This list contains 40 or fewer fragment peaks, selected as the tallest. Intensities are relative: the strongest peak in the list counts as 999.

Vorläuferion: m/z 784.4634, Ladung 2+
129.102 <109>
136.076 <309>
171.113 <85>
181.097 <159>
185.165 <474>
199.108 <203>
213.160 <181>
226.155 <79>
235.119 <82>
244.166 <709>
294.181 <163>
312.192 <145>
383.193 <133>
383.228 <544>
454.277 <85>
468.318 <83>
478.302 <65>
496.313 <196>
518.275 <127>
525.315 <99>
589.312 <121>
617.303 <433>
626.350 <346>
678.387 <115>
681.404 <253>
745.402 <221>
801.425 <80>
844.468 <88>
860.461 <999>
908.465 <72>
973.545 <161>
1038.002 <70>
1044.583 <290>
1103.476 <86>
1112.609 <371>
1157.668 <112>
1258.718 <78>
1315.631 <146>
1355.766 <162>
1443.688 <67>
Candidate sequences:
#1 IVPTIAIPHPLGDPK: 0.99
Mods: none
Calculated mass: 1566.9134 Da
Mass error: -0.7 ppm
Bonds covered: 8 of 14
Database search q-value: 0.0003
Precursor neutral mass: 1566.912 Da
Matched peaks:
| m/z | ion |
|---|---|
| 129.102 | y1-H2O |
| 171.113 | int LG |
| 181.097 | int PT-H2O |
| 185.165 | a2 |
| 199.108 | int PT |
| 213.160 | b2 |
| 226.155 | y2-H2O |
| 235.119 | int PH |
| 244.166 | y2 |
| 294.181 | int PTI-H2O |
| 312.192 | int PTI |
| 383.193 | int PLGD |
| 383.228 | int PTIA |
| 496.313 | int PTIAI |
| 617.303 | int PHPLGD |
| 626.350 | y6 |
| 678.387 | y13++ |
| 745.402 | y7-H2O |
| 860.461 | y8 |
| 973.545 | y9 |
| 1044.583 | y10 |
| 1157.668 | y11 |
| 1258.718 | y12 |
| 1355.766 | y13 |
Likely interfering peptide: VINYLRDYYDQYGVAPM[Oxidation]VR (3+), giving y4 518.275, y5 589.312, y8 908.465, b10 1315.631, b11 1443.688

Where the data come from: The protease here was trypsin. Fragmentation was carried out by HCD, with Orbitrap Exploris 480 as the instrument.